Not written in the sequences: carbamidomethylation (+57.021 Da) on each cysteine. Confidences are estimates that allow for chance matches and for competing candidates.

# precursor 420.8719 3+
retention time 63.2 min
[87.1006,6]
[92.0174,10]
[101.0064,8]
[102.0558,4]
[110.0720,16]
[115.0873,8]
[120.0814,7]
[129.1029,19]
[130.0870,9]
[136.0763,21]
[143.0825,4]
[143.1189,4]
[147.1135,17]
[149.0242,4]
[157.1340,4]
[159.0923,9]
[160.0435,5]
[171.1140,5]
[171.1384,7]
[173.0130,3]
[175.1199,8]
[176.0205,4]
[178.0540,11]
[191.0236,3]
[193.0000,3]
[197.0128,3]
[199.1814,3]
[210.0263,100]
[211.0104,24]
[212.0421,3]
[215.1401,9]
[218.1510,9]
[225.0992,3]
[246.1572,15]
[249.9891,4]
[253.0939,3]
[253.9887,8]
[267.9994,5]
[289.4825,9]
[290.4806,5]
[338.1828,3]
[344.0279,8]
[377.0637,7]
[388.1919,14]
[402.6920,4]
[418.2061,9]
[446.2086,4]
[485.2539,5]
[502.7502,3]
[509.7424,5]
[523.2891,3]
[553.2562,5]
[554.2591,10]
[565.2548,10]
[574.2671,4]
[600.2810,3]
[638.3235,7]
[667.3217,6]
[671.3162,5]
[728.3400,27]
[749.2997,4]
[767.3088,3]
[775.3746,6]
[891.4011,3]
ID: IEGWHDAAYAK - secure
Theoretical neutral mass: 1259.5935 Da; Mass error: +0.3 ppm; Explained intensity: 29%; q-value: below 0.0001; Stretches of unproven order: G3-W4, A7-Y9
Assigned peaks:
[87.1006,6] "unknown"
[92.0174,10] "unknown"
[101.0064,8] "unknown"
[102.0558,4] "immonium E"
[110.0720,16] "immonium H"
[115.0873,8] "unknown"
[120.0814,7] "unknown"
[129.1029,19] "y1-H2O"
[130.0870,9] "y1-NH3"
[136.0763,21] "immonium Y"
[143.0825,4] "unknown"
[143.1189,4] "unknown"
[147.1135,17] "y1"
[149.0242,4] "unknown"
[157.1340,4] "unknown"
[159.0923,9] "immonium W"
[160.0435,5] "unknown"
[171.1140,5] "unknown"
[171.1384,7] "unknown"
[173.0130,3] "unknown"
[175.1199,8] "unknown"
[176.0205,4] "unknown"
[178.0540,11] "unknown"
[191.0236,3] "unknown"
[193.0000,3] "unknown"
[197.0128,3] "unknown"
[199.1814,3] "unknown"
[210.0263,100] "unknown"
[211.0104,24] "unknown"
[212.0421,3] "unknown"
[215.1401,9] "a2"
[218.1510,9] "y2"
[225.0992,3] "unknown"
[246.1572,15] "unknown"
[249.9891,4] "unknown"
[253.0939,3] "unknown"
[253.9887,8] "unknown"
[267.9994,5] "unknown"
[289.4825,9] "unknown"
[290.4806,5] "unknown"
[338.1828,3] "unknown"
[344.0279,8] "unknown"
[377.0637,7] "unknown"
[388.1919,14] "y7++"
[402.6920,4] "unknown"
[418.2061,9] "unknown"
[446.2086,4] "unknown"
[485.2539,5] "unknown"
[502.7502,3] "unknown"
[509.7424,5] "y9++"
[523.2891,3] "y5"
[553.2562,5] "unknown"
[554.2591,10] "unknown"
[565.2548,10] "y10-H2O++"
[574.2671,4] "y10++"
[600.2810,3] "unknown"
[638.3235,7] "y6"
[667.3217,6] "unknown"
[671.3162,5] "unknown"
[728.3400,27] "unknown"
[749.2997,4] "unknown"
[767.3088,3] "unknown"
[775.3746,6] "y7"
[891.4011,3] "unknown"
Further peaks fit a co-eluting peptide: IGADFYR (2+, m/z 421.21): 171.1140 [b2], 175.1199 [y1], 338.1828 [y2], 485.2539 [y3], 600.2810 [y4], 671.3162 [y5], 728.3400 [y6]

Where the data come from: Cleaved with trypsin. For these measurements the instrument was Q Exactive.